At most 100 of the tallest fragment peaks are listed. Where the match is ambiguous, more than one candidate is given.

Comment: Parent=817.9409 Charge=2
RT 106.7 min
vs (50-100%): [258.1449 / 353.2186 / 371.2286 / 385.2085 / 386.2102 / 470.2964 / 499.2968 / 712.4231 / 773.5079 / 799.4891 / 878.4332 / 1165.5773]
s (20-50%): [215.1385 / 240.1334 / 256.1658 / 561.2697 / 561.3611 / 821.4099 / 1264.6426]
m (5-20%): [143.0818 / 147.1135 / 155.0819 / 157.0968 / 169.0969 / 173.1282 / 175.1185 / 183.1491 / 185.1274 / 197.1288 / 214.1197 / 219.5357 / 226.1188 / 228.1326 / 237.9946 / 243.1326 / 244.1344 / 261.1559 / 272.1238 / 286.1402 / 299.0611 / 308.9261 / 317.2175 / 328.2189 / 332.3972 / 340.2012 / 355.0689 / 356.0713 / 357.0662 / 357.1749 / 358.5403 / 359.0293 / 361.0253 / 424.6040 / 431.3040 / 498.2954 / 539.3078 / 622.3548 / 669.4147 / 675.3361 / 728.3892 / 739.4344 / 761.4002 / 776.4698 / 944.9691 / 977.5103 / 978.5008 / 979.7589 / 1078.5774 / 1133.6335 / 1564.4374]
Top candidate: (carb)-LTIVSTVGFGDQINK (99%)
Mods: carbamylation on the N-terminus | Error: -0.2 ppm | Backbone bonds with an ion: 9 of 14 | Residues the ladder does not order: S5-T6, F9-I13
Fragment annotation:
- y1, 147.1135
- y2, 261.1559
- y7, 821.4099
- y8, 878.4332
- y9, 977.5103
- y11, 1165.5773
- y12, 1264.6426
- b1, 157.0968
- b2, 258.1449
- b3, 371.2286
- b4, 470.2964
- b2-H2O, 240.1334
- b3-H2O, 353.2186
- b7-H2O, 739.4344
- internal-DQI, 357.1749

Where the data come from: The sample was obtained from Homo sapiens. Conditions of this sample: strain: NB4; material: cells; medium: RPMI-1640; method: label-free nanoLC-MS/MS, Q Exactive, Top10 HCD. Digested with trypsin. The spectra were recorded with HCD fragmentation.